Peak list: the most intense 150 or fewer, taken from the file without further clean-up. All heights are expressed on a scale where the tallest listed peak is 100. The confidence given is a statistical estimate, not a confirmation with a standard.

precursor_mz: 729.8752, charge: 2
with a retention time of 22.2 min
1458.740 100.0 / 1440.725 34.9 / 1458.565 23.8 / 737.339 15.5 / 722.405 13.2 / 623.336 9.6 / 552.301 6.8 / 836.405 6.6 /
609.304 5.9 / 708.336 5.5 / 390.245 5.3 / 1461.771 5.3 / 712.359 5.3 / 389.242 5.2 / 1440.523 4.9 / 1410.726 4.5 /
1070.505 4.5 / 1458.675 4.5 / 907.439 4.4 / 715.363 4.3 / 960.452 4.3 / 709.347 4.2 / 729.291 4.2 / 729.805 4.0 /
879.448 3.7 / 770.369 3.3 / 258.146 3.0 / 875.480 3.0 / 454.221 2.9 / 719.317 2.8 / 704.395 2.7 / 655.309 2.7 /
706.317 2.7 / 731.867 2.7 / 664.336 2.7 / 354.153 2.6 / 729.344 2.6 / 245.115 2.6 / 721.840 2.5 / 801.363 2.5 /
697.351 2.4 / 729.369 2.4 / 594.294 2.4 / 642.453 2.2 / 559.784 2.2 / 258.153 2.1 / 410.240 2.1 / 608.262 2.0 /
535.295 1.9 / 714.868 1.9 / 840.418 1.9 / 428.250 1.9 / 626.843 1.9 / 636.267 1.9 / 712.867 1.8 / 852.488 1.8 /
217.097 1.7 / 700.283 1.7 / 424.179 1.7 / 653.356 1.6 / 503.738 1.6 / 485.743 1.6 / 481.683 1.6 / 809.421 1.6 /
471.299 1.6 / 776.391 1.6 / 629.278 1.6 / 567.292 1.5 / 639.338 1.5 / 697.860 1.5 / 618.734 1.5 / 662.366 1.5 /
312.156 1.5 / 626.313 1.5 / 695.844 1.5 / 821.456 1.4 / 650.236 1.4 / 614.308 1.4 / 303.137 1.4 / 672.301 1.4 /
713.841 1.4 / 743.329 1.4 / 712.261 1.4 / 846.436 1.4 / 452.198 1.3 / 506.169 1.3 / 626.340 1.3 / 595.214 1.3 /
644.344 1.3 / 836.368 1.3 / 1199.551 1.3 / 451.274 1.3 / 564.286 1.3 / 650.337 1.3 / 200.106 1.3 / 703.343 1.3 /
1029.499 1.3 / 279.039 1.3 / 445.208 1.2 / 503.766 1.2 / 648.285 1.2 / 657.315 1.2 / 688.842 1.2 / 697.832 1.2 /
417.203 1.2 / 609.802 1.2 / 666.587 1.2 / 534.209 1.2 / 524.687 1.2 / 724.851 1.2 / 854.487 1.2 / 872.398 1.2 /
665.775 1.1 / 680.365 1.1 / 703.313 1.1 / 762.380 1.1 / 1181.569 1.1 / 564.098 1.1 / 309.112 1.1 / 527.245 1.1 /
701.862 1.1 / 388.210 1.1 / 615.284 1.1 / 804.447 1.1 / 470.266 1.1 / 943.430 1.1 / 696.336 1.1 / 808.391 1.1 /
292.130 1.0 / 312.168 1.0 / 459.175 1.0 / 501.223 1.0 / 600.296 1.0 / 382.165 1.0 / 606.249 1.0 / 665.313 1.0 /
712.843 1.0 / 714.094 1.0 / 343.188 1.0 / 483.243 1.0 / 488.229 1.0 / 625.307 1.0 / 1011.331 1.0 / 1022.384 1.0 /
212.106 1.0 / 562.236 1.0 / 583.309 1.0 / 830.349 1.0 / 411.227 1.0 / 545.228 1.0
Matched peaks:
389.242  y3 +IEK
552.301  y4 +Y
623.336  y5 +A
722.405  y6 +V
960.452  y8 +D[Cation:Al]V
609.304  y11++ +SVA
428.250  b4
737.339  b7 +AD[Cation:Al]V
836.405  b8 +V
907.439  b9 +A
1070.505  b10 +Y
258.146  y2-H2O
704.395  y6-H2O
804.447  y7-NH3
943.430  y8-NH3
600.296  y11-H2O++
664.336  y12-H2O++
312.156  b3-NH3
410.240  b4-H2O
411.227  b4-NH3
719.317  b7-H2O
709.347  a7
879.448  a9
1458.740  p
609.802  y11++ isotope
Match: LQSVADVVAYIEK with an aluminium ion in place of three protons (+23.958 Da) (unlocalised)
Estimated confidence: very likely, 90%
Protein match: Acyl carrier protein (acpP, B2UQS2)
Position in protein: 65-77
Protein's organism: Akkermansia muciniphila
Measured neutral mass: 1457.736 Da

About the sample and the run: The origin of the sample is Akkermansia muciniphila ATCC BAA-835. Sample conditions: strain: ATCC BAA-835; treatment: monoculture; medium: BHI base medium; material: cell pellet; time: 24 h. Digestion protease: trypsin. Which instrument? timsTOF Pro.